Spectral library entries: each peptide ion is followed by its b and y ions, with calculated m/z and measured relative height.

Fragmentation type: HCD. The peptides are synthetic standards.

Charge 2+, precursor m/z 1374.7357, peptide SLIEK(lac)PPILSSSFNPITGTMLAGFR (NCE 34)
175.119 32 y(1)
201.123 80 b(2)
314.207 57 b(3)
322.187 10 y(2)
379.209 19 y(3)
443.250 39 b(4)
450.246 22 y(4)
563.330 18 y(5)
694.370 12 y(6)
795.418 9 y(7)
852.440 19 y(8)
953.487 28 y(9)
1053.556 12 y(20)++
1066.571 10 y(10)
1163.624 100 y(11)
1277.667 30 y(12)
1424.735 9 y(13)
1511.767 13 y(14)
1598.800 21 y(15)
1685.832 37 y(16)
1798.916 18 y(17)

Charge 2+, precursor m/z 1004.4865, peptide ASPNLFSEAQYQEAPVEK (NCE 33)
147.113 16 y(1)
159.076 5 b(2)
276.155 26 y(2)
370.172 7 b(4)
472.277 100 y(4)
483.256 20 b(5)
543.314 34 y(5)
672.356 13 y(6)
917.436 9 b(9)
963.478 22 y(8)
1091.537 10 y(9)
1162.574 16 y(10)
1291.616 9 y(11)
1378.649 19 y(12)
1525.717 9 y(13)

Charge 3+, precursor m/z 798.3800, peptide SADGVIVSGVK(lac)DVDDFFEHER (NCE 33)
159.076 51 b(2)
175.119 37 y(1)
274.103 23 b(3)
304.162 15 y(2)
331.125 43 b(4)
430.193 36 b(5)
441.220 42 y(3)
543.277 9 b(6)
570.263 21 y(4)
717.331 23 y(5)
754.836 26 y(11)++
804.370 7 y(12)++
832.881 13 y(13)++
864.400 41 y(6)
876.397 34 y(14)++
925.931 26 y(15)++
979.427 39 y(7)
982.473 15 y(16)++
1094.454 78 y(8)
1193.522 50 y(9)
1308.549 100 y(10)
1508.665 57 y(11)
1607.734 7 y(12)
1664.755 11 y(13)
1751.787 17 y(14)

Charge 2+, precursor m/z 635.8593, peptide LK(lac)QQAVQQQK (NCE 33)
147.113 12 y(1)
275.171 16 y(2)
314.207 100 b(2)
403.230 14 y(3)
531.289 28 y(4)
630.357 39 y(5)
641.362 21 b(5)
701.394 36 y(6)
829.453 40 y(7)
957.511 100 y(8)

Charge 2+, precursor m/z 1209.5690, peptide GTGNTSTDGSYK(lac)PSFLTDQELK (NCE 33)
147.113 31 y(1)
216.098 15 b(3)
260.197 22 y(2)
431.188 18 b(5)
517.298 24 y(4)
632.325 22 y(5)
733.373 33 y(6)
846.457 33 y(7)
1177.610 100 y(10)

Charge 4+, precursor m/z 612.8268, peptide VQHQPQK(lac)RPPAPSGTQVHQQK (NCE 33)
147.113 12 y(1)
228.134 28 b(2)
270.648 17 y(4)++
275.171 11 y(2)
320.182 4 y(5)++
358.865 2 b(8)+++
359.685 3 b(6)++
365.193 57 b(3)
384.212 4 y(6)++
403.230 18 y(3)
434.735 5 y(7)++
447.246 3 b(11)+++
458.909 4 y(13)+++
463.246 5 y(8)++
493.252 44 b(4)
506.762 2 y(9)++
510.943 2 y(14)+++
537.794 6 b(8)++
540.289 50 y(4)
555.289 26 y(10)++
561.297 5 b(15)+++
603.983 5 b(16)+++
620.334 4 y(16)+++
639.357 35 y(5)
652.685 100 y(17)+++
670.365 52 b(11)++
682.692 2 b(18)+++
687.860 12 y(13)++
695.371 3 y(18)+++
718.363 2 b(6)
741.058 48 y(19)+++
762.408 5 b(13)++
765.910 5 y(14)++
767.416 15 y(6)
790.918 19 b(14)++
841.442 34 b(15)++
865.968 16 y(15)++
868.464 4 y(7)
905.471 28 b(16)++
918.479 3 b(7)
925.485 10 y(8)
929.998 9 y(16)++
955.006 7 b(17)++
978.524 86 y(17)++
1012.517 16 y(9)
1074.580 4 b(8)
1109.570 15 y(10)
1171.633 5 b(9)
1180.607 3 y(11)
1374.712 3 y(13)

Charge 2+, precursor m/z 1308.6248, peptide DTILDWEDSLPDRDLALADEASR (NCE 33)
175.119 17 y(1)
217.082 5 b(2)
262.151 2 y(2)
330.166 8 b(3)
333.188 15 y(3)
443.250 4 b(4)
462.231 58 y(4)
577.258 7 y(5)
608.818 34 y(11)++
648.295 10 y(6)
714.857 5 y(13)++
761.379 3 y(7)
771.400 7 y(14)++
814.916 100 y(15)++
832.416 4 y(8)
872.429 16 y(16)++
945.500 20 y(9)
1029.990 88 y(18)++
1060.527 7 y(10)
1075.458 2 b(9)
1087.503 3 y(19)++
1200.588 4 y(21)++
1216.628 9 y(11)
1251.111 25 y(22)++
1671.750 4 b(14)

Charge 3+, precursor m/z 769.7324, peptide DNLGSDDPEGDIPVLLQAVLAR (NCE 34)
175.119 44 y(1)
230.077 40 b(2)
246.156 7 y(2)
343.161 17 b(3)
359.240 15 y(3)
458.309 9 y(4)
529.346 31 y(5)
540.350 9 y(10)++
657.404 47 y(6)
717.269 12 b(7)
883.572 51 y(8)
943.364 8 b(9)
982.641 19 y(9)
1079.693 100 y(10)
1115.412 7 b(11)
1228.496 11 b(12)

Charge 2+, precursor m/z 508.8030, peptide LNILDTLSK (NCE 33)
147.113 25 y(1)
228.134 100 b(2)
234.145 39 y(2)
341.218 21 b(3)
347.229 12 y(3)
448.277 24 y(4)
563.304 48 y(5)
676.388 62 y(6)
789.472 37 y(7)
903.515 23 y(8)

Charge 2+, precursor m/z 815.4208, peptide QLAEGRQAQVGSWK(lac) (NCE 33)
219.134 14 y(1)
242.150 40 b(2)
313.187 7 b(3)
442.230 6 b(4)
499.251 4 b(5)
783.411 6 b(7)
1138.596 10 b(11)
1188.612 100 y(10)

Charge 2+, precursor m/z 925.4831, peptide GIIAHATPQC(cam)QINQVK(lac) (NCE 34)
110.071 100 imm(H)
171.113 3 b(2)
284.197 1 b(3)
355.234 1 b(4)
381.219 1 b(8)++
446.261 47 y(3)
492.293 19 b(5)
563.330 13 b(6)
664.378 4 b(7)
679.840 2 y(11)++
889.489 14 b(9)

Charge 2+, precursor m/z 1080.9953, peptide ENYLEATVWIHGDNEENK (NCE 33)
147.113 16 y(1)
244.093 100 b(2)
261.156 24 y(2)
390.198 6 y(3)
407.156 60 b(3)
520.240 16 b(4)
633.284 17 y(5)
721.339 10 y(12)++
805.332 38 y(7)
942.391 59 y(8)
1055.475 20 y(9)
1241.555 24 y(10)
1340.623 9 y(11)
1441.671 10 y(12)
1512.708 11 y(13)
1642.750 15 b(14)

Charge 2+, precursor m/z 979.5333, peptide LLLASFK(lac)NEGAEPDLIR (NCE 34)
175.119 60 y(1)
227.175 100 b(2)
288.203 16 y(2)
340.259 26 b(3)
401.287 54 y(3)
411.297 4 b(4)
516.314 5 y(4)
613.367 97 y(5)
742.409 20 y(6)
813.446 13 y(7)
870.468 78 y(8)
999.511 35 y(9)
1113.553 88 y(10)
1313.670 60 y(11)
1460.738 26 y(12)
1547.770 56 y(13)
1618.807 25 y(14)
1731.891 9 y(15)

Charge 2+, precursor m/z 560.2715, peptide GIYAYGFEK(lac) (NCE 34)
171.113 23 b(2)
219.134 4 y(1)
334.176 34 b(3)
348.177 39 y(2)
358.169 4 y(5)++
495.245 21 y(3)
552.266 51 y(4)
715.330 100 y(5)
786.367 87 y(6)
949.430 79 y(7)